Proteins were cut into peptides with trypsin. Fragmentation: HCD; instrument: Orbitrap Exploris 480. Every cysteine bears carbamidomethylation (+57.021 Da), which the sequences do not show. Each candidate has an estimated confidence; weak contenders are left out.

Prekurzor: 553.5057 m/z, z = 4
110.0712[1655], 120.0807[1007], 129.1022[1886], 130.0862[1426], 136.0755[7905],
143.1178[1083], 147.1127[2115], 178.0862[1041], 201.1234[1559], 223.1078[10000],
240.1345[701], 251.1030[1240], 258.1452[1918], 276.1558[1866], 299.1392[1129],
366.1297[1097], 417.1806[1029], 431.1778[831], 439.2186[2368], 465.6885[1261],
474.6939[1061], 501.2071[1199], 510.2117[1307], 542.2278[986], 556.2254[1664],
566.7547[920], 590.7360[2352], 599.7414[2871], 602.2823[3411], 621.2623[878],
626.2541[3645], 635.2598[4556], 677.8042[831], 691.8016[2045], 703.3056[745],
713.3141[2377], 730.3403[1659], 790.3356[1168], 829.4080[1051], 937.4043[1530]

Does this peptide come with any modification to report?
Negative.

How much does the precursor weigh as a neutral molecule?
The neutral mass is 2209.994 Da, from (m/z − 1.00728) × 4.

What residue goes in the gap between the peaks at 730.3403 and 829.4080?
The gap is 99.0677, which matches valine (V), residue mass 99.0684.

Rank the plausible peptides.
* SYDLDHQDHSALVQYYEK [99%]

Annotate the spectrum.
y1 = 147.1127, y2 = 276.1558, y3 = 439.2186, y4 = 602.2823, y5 = 730.3403, y6 = 829.4080, b2 = 251.1030, b3 = 366.1297, b9^2 = 556.2254, b10^2 = 599.7414, b11^2 = 635.2598, b12^2 = 691.8016, y1-H2O = 129.1022, y1-NH3 = 130.0862, y2-H2O = 258.1452, y5-NH3 = 713.3141, b10-H2O^2 = 590.7360, b11-H2O^2 = 626.2541, a2 = 223.1078, imm. H = 110.0712, imm. Y = 136.0755

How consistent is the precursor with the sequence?
A theoretical m/z of 553.5052 puts the error at +0.9 ppm.